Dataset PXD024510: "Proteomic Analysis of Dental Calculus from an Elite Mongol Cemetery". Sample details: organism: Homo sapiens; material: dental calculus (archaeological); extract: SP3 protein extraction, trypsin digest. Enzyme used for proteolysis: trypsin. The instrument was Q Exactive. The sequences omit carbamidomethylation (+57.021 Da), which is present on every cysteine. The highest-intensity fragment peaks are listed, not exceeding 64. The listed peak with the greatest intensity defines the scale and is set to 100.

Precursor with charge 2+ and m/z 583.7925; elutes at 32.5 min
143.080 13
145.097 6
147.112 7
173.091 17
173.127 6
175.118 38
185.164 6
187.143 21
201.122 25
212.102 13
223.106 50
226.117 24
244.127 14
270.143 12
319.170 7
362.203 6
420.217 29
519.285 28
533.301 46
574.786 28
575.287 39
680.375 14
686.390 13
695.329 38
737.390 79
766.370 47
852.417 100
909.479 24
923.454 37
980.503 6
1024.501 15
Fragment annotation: y1 175.12, y3 319.17, y4 420.22, y5 533.30, y6 680.38, y7 737.39, y8 852.42, y9 923.45, y10 1024.50, b2 143.08, b3 244.13, b3-H2O 226.12, precursor-H2O^2 574.79, internal AT-CO 145.10, internal AT 173.09, internal FLT 362.20, precursor-H2O^2+i 575.29
Best candidate: AATADGFLTSGR
ID confidence: 99%
Could also be: -
Theoretical neutral mass: 1165.5728 Da
Error: -2.0 ppm
Bonds covered: 9 of 11
Precursor neutral mass: 1165.570 Da
Residues whose order the peaks leave open: S10-G11